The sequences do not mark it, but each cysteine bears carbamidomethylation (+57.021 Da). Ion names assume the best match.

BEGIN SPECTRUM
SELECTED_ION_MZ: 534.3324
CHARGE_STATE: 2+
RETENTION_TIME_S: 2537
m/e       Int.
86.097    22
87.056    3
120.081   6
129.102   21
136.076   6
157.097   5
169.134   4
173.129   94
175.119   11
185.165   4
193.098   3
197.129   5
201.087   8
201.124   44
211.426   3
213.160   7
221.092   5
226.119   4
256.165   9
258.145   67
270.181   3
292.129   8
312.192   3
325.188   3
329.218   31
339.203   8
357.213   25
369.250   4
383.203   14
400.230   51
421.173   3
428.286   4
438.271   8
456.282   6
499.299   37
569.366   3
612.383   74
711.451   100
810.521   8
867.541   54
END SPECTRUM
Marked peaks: 86.10 immonium L/I | 129.10 int(GV-CO) | 157.10 int(GV) | 169.13 int(VP-CO) | 173.13 a2 | 175.12 y1 | 185.17 int(VL-CO) | 197.13 int(VP) | 201.12 b2 | 213.16 int(VL) | 226.12 int(PQ) | 256.17 int(GVV) | 258.15 b3 | 270.18 int(LGV) | 325.19 int(VPQ) | 329.22 a4 | 339.20 b4-H2O | 357.21 b4 | 369.25 int(LGVV) | 383.20 y3-NH3 | 400.23 y3 | 428.29 a5 | 438.27 b5-H2O | 456.28 b5 | 499.30 y4 | 569.37 b6 | 612.38 y5 | 711.45 y6 | 810.52 y7 | 867.54 y8
First choice: SLGVVLVPQR
How sure: 99%
Modified residues: none | Mass error: +0.3 ppm | Precursor neutral mass: 1066.650 Da

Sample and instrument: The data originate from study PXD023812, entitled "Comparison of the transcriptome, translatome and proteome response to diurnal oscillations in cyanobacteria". The material is from Synechocystis sp. PCC 6803 substr. GT-I. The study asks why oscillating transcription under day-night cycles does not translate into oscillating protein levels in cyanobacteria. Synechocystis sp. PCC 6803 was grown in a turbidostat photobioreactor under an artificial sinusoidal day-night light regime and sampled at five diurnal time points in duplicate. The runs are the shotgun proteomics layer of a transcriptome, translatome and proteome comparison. Experimental condition: strain: PCC 6803 substrain GT-I; material: cells; medium: BG-11; setting: turbidostat photobioreactor, artificial day-night light regime, 7% CO2. Proteolysis: trypsin. Spectra were recorded on Q Exactive HF using HCD fragmentation.